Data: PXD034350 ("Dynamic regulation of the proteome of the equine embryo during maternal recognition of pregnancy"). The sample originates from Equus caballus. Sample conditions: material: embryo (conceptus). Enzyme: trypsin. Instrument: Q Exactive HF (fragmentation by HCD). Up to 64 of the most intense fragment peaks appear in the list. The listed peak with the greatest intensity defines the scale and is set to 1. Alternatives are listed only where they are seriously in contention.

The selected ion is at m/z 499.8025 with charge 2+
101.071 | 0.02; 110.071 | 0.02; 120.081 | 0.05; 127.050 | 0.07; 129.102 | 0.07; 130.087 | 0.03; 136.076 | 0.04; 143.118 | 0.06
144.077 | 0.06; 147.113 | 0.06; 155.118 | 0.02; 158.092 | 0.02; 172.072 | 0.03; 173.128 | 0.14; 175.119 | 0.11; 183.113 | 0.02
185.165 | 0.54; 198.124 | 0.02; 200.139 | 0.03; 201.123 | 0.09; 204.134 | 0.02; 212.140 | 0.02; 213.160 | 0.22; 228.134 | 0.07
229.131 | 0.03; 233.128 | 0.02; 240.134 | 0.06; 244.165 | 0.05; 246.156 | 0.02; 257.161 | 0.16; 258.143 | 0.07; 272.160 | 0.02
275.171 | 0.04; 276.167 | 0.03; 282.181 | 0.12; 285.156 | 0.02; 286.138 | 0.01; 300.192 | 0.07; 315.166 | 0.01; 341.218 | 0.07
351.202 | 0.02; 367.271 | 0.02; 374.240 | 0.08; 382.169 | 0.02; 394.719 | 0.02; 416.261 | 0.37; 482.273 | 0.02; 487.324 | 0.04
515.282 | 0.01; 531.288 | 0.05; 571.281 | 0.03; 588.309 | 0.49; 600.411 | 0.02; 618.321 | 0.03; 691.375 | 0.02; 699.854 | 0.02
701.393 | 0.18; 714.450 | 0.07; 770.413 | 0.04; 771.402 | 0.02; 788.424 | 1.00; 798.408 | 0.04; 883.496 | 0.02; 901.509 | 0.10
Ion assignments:
m/z 257.161: a2
m/z 374.240: y3
m/z 129.102: y1-H2O
m/z 714.450: y6
m/z 258.143: y2-NH3
m/z 144.077: a1
m/z 147.113: y1
m/z 244.165: y4(2+)
m/z 275.171: y2
m/z 487.324: y4
m/z 172.072: b1
m/z 130.087: y1-NH3
m/z 285.156: b2
m/z 600.411: y5
m/z 101.071: imm. Q
m/z 382.169: b3-NH3
Assignment: [+57.0215]-NINLIVQK
Match confidence: 40%
Runners-up: other 60%
Measured neutral mass: 997.590 Da